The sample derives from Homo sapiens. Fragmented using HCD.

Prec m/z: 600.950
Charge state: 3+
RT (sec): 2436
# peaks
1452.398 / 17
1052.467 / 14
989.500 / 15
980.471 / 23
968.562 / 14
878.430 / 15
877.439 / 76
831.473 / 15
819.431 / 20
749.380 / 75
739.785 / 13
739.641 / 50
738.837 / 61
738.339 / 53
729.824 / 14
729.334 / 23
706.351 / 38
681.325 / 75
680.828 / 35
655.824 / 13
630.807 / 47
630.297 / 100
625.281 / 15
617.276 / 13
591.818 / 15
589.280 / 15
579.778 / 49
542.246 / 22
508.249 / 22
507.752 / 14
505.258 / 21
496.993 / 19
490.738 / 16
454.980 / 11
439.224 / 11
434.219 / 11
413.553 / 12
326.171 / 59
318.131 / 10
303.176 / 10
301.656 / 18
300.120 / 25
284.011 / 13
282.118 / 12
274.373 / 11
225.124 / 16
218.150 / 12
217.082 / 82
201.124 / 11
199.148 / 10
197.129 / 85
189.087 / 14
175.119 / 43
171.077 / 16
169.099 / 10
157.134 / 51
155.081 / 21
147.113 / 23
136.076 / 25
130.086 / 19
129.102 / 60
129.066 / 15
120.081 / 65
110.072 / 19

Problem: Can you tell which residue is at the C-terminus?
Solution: Arginine [R].

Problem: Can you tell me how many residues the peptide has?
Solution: 16 residues.

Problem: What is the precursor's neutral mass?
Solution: 1799.828 Da, where the mass equals 3 times (m/z − 1.00728).

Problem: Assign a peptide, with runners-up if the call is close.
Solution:
#1 (pyro)-QITDTTGSHQFPAMQR, 99%

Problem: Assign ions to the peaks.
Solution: 175.12 y1; 303.18 y2; 434.22 y3; 505.26 y4; 301.66 y5^2+; 749.38 y6; 877.44 y7; 439.22 y7^2+; 507.75 y8^2+; 579.78 y10^2+; 630.30 y11^2+; 680.83 y12^2+; 738.34 y13^2+; 225.12 b2; 326.17 b3; 542.25 b5; 1052.47 b10; 729.33 y13-18^2+; 729.82 y13-17^2+; 625.28 b6-18; 197.13 a2; 169.10 PA internal; 189.09 TD-28 internal; 217.08 TD internal; 282.12 GSH internal; 300.12 TDT-18 internal; 318.13 TDT internal; 110.07 imm. H; 120.08 imm. F; 738.84 y13^2+ 13C

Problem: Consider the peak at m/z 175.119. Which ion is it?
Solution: m/z 175.119 = y1; the last residue (R), charge 1+.

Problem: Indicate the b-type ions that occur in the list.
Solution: b2, b3, b5 and b10.

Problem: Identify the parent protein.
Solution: GTP-binding protein Di-Ras2 (DIRAS2, Q96HU8), residues 58 to 73 (shared; other genes: 1).